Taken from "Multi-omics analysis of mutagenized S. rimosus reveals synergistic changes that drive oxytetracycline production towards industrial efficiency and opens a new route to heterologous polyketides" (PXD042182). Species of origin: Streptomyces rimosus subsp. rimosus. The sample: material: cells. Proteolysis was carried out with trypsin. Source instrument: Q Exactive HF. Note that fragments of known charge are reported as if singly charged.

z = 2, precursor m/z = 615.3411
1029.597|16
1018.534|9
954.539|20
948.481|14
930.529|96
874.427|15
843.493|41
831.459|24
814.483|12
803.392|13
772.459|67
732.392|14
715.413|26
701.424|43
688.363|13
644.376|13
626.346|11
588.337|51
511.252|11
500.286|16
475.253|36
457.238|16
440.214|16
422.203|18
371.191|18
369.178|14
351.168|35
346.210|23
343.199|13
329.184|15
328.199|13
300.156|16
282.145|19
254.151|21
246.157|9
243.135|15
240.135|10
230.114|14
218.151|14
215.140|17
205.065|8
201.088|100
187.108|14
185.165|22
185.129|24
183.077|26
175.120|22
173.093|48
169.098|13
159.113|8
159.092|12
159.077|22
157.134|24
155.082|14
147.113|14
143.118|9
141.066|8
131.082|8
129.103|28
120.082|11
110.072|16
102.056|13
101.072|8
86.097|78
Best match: EAVSAALLEQAK
Chance of being right: 99%
Elemental formula: C53H92N14O19; Monoisotopic mass: 1228.6663 Da; Precursor error: +1.1 ppm; Source protein: Chaperonin GroEL (groL1, A0ABY3Z162); Protein positions: 124-135; Organism: Streptomyces rimosus; Order taken from the database: E1-A2
Peaks accounted for:
| m/z | ion |
|---|---|
| 201.088 | b2 |
| 930.529 | y9 |
| 86.097 | imm. L/I |
| 772.459 | y7 |
| 588.337 | y5 |
| 173.093 | a2 |
| 701.424 | y6 |
| 843.493 | y8 |
| 475.253 | y4 |
| 129.103 | y1-18 |
| 183.077 | b2-18 |
| 157.134 | int AL-28 |
| 185.129 | int AL |
| 346.210 | y3 |
| 159.077 | int SA |
| 282.145 | b3-18 |
| 371.191 | int LEQ |
| 215.140 | int LE-28 |
| 300.156 | b3 |
| 1029.597 | y10 |
| 440.214 | b5-18 |
| 457.238 | y4-18 |
| 329.184 | y3-17 |
| 243.135 | int LE |
| 187.108 | int VS |
| 230.114 | int SAA |
| 147.113 | y1 |
| 369.178 | b4-18 |
| 218.151 | y2 |
| 343.199 | int SAAL |
| 102.056 | a1 |
| 169.098 | int VS-18 |
| 328.199 | y3-18 |
| 511.252 | b6-18 |
| 141.066 | int SA-18 |
| 101.072 | imm. Q |
| 159.113 | int VS-28 |
| 131.082 | int SA-28 |